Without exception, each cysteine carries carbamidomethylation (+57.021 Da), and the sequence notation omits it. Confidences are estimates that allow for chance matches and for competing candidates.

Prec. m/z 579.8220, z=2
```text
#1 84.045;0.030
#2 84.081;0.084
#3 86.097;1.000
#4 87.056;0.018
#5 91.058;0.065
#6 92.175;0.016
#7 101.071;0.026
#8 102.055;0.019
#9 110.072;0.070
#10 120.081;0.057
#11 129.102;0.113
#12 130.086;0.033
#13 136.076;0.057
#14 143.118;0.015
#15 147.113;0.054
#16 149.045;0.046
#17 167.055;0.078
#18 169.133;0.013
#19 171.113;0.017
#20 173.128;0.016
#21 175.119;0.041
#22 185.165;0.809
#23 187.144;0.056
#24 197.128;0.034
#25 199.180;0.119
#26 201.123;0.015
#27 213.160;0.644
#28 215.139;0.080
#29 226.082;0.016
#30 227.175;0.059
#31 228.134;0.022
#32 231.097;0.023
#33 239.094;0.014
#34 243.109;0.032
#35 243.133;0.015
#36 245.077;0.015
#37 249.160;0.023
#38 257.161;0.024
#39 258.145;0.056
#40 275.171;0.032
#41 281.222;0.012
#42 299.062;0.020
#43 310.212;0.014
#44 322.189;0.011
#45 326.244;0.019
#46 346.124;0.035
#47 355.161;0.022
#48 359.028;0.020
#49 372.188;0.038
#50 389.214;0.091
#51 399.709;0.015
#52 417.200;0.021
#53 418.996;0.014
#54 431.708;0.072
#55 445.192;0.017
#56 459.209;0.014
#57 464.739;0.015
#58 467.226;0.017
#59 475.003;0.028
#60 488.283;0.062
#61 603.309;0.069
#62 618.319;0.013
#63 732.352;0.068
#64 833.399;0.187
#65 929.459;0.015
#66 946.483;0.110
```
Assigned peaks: 84.05: Imm-E-H2O; 84.08: Imm-K-NH3; 86.10: Imm-L/I; 87.06: Imm-N; 101.07: Imm-Q; 102.06: Imm-E; 129.10: y1-H2O; 130.09: y1-NH3; 147.11: y1; 185.17: a2; 187.14: int(IT-CO); 197.13: int(IT-H2O); 199.18: int(LI-CO); 213.16: b2; 215.14: int(IT); 227.18: int(LI); 231.10: int(TE); 243.11: int(NQ); 245.08: int(ED); 257.16: y2-H2O; 258.15: y2-NH3; 275.17: y2; 326.24: b3; 346.12: int(TED); 372.19: y3-NH3; 389.21: y3; 417.20: y7^2; 445.19: int(TEDV); 459.21: int(ITED); 464.74: y8-H2O^2; 488.28: y4; 603.31: y5; 732.35: y6; 833.40: y7; 929.46: y8-NH3; 946.48: y8
Shortlist: {"VLITEDVNQK": "99%"}
PTMs: none; Formula: C50H87N13O18; Calculated monoisotopic mass: 1157.6292 Da; Explained intensity: 83%; Bond coverage: 8 of 9; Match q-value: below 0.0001; Protein: Exported protein (VSAL_II0512, B6ERD3); Neutral mass: 1157.629 Da; Residues whose order the peaks leave open: V1-L2

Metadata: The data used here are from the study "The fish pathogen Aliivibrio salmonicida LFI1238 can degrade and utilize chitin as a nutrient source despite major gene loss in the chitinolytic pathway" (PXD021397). Sample source (organism): Aliivibrio salmonicida LFI1238. The sample: strain: LFI1238; medium: minimal medium with 1% beta-chitin as sole carbon source; time: mid-exponential phase. The proteins were cleaved with trypsin. Fragmentation was carried out by HCD, with Q Exactive as the instrument.